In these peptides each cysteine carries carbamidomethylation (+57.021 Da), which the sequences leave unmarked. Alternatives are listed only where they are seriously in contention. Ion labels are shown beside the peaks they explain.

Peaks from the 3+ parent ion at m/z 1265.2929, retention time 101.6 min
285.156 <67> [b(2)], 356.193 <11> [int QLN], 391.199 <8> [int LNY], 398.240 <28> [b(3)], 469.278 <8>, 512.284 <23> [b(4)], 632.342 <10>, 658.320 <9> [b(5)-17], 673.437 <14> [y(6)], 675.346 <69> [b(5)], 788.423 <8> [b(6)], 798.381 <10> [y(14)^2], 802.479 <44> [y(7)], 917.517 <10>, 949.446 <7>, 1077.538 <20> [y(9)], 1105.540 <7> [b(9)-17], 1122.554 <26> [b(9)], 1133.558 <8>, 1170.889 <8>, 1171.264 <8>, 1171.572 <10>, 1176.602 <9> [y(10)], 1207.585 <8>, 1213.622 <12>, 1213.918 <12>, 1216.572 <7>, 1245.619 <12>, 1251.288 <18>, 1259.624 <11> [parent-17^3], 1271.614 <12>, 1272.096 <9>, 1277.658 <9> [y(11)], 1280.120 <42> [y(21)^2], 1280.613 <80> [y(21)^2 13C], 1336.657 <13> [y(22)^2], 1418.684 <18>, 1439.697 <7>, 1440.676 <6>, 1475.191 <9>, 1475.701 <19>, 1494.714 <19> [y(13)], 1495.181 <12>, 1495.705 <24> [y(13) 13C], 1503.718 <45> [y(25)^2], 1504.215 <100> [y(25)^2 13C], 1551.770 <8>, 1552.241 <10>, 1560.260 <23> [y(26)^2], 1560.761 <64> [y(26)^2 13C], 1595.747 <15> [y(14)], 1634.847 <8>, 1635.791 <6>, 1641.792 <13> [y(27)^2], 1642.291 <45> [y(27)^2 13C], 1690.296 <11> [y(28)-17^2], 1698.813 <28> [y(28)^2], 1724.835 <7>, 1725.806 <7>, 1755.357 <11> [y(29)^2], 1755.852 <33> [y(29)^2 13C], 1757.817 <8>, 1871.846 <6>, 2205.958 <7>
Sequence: [+43.0058]-LQLNYLGNYIPRFWTFETGCTVCDEGLRSLK, probability 0.99
Theoretical neutral mass: 3792.8392 Da | Precursor mass error: +4.6 ppm | Matched intensity: 76% | Backbone bonds with an ion: 14 of 30 | Protein match: Procollagen-lysine,2-oxoglutarate 5-dioxygenase 1 (PLOD1, Q02809) | Taxon: Homo sapiens

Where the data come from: The sample originates from Homo sapiens. Sample details: strain: U2OS; treatment: hydroxyurea; time: 24 h; extract: His10-SUMO-2 conjugate purification (denaturing). Proteins were digested with trypsin. Fragmentation mode: HCD.